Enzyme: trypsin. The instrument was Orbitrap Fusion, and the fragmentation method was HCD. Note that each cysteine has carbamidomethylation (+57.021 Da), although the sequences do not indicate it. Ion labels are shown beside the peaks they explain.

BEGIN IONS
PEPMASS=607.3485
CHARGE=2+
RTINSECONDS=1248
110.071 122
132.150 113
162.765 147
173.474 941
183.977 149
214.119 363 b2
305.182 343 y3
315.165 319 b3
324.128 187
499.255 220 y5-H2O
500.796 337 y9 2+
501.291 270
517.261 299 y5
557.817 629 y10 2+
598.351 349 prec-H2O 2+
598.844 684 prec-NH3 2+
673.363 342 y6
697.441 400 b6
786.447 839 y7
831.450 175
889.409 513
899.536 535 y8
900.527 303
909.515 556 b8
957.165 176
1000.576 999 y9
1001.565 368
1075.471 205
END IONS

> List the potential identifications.
VNTLIRPN[Deamidated]GTK
Match probability: 98%

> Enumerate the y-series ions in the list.
y3, y5, y6, y7, y8, y9 and y10.